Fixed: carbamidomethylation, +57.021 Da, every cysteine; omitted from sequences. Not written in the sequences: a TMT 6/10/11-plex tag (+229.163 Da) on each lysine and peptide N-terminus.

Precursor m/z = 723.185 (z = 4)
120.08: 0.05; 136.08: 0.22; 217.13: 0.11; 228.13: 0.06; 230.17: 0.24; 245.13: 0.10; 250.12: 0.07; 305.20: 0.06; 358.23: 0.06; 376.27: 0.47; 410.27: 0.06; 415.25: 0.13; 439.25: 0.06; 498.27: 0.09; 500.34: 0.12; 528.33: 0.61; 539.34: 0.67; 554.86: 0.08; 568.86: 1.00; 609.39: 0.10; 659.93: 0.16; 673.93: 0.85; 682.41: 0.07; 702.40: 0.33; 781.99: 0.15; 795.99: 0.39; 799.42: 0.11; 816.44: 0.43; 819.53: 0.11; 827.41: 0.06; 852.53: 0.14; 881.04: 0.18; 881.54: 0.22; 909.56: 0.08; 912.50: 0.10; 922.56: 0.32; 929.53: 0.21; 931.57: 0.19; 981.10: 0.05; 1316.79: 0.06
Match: QGIPGPKPLPFLGTVLNYYK (confidence 0.99)
Modified residues: only the fixed ones | Monoisotopic mass: 2888.7137 Da | Share of listed intensity explained: 89%
Explained peaks:
mz,ion
568.86,b(7) 2+
673.93,b(9) 2+
539.34,y(2)
528.33,b(3)
376.27,y(1)
816.44,y(4)
795.99,b(11) 2+
702.40,y(3)
922.56,b(14)-H2O 2+
230.17,whole tag
136.08,imm Y
881.54,b(13) 2+ isotope
929.53,y(5)
931.57,b(14) 2+
881.04,b(13) 2+
852.53,b(12) 2+
415.25,b(2)
500.34,a(3)
217.13,PF-CO internal
799.42,y(4)-NH3
819.53,PGPKPL internal
245.13,PF internal
609.39,PGPK internal
912.50,y(5)-NH3
682.41,b(5)
358.23,b(1)
228.13,LN internal
120.08,imm F
981.10,b(15) 2+

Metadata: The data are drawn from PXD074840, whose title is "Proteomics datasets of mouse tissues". The sample derives from Mus musculus. The sample: strain: C57BL/6N; sex: male and female mixed in TMT set. For digestion, trypsin was used. Spectra were acquired by HCD fragmentation; the instrument was Orbitrap Exploris 240.